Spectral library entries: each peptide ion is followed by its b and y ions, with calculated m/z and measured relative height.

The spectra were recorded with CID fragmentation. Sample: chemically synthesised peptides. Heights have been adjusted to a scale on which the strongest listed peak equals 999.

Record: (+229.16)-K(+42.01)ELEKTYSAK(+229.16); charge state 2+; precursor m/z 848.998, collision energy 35
376.276 759 y1
400.276 200 b1
447.313 320 y2
450.274 40 b5++
463.779 70 y6++
500.797 40 b6++
528.300 40 y7++
529.318 70 b2
534.345 380 y3
582.329 20 b7++
584.842 60 y8++
625.845 150 b8++
642.402 509 b3
649.364 90 y9++
661.364 280 b9++
697.408 539 y4
771.445 729 b4
798.456 999 y5
899.540 460 b5
926.551 30 y6
1000.588 300 b6
1055.593 80 y7
1163.651 340 b7
1168.677 80 y8
1250.683 260 b8
1297.720 90 y9
1321.720 450 b9

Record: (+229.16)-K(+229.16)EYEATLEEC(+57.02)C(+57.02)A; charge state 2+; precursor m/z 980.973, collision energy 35
410.116 120 y3
539.159 20 y4
587.428 110 b1
590.834 340 b6++
647.376 310 b7++
668.201 40 y5
711.898 899 b8++
716.471 170 b2
776.419 999 b9++
781.286 50 y6
856.434 529 b10++
879.534 150 b3
882.333 80 y7
936.450 360 b11++
953.370 40 y8
1008.577 330 b4
1079.614 290 b5
1082.413 10 y9
1180.661 300 b6
1245.476 30 y10
1293.745 270 b7
1422.788 340 b8
1551.831 270 b9
1711.861 50 b10

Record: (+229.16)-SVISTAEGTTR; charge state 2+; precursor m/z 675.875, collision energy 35
276.167 40 y2
282.143 20 y5++
317.202 170 b1
411.701 10 y8++
416.271 310 b2
434.236 480 y4
468.243 40 y9++
529.355 799 b3
563.278 130 y5
616.387 539 b4
634.315 370 y6
717.434 999 b5
735.363 330 y7
788.472 170 b6
822.395 410 y8
917.514 579 b7
935.479 280 y9
974.536 110 b8
1034.548 190 y10
1075.583 90 b9
1176.631 270 b10

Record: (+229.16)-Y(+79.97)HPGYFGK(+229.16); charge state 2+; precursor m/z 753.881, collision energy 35
376.276 70 y1
433.297 160 y2
473.200 270 b1
517.785 20 y7++
566.247 30 b7++
580.366 180 y3
610.259 529 b2
707.312 30 b3
743.429 80 y4
764.333 40 b4
800.450 130 y5
897.503 999 y6
927.396 140 b5
1034.562 170 y7
1074.465 110 b6
1131.486 60 b7

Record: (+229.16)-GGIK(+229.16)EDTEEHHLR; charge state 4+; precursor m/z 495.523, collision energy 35
175.119 70 y1
213.135 40 y3++
231.126 20 y5+++
281.664 180 y4++
287.192 50 b1
288.203 110 y2
344.213 20 b2
346.185 120 y5++
389.179 20 y9+++
407.781 90 b4++
410.707 50 y6++
425.262 360 y3
457.297 30 b3
461.230 470 y7++
472.302 140 b5++
518.744 210 y8++
529.816 999 b6++
545.960 20 y11+++
562.321 150 y4
564.967 100 y12+++
580.340 190 b7++
583.265 20 y9++
602.325 110 b12+++
644.861 609 b8++
691.363 70 y5
709.382 589 b9++
777.912 170 b10++
820.406 20 y6

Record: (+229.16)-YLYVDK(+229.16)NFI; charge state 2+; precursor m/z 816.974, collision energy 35
393.213 260 y3
506.318 270 b2
620.861 170 y8++
669.381 280 b3
677.892 320 b7++
750.471 879 y4
751.426 999 b8++
768.449 170 b4
865.498 220 y5
883.476 829 b5
964.567 220 y6
1127.630 330 y7
1240.714 250 y8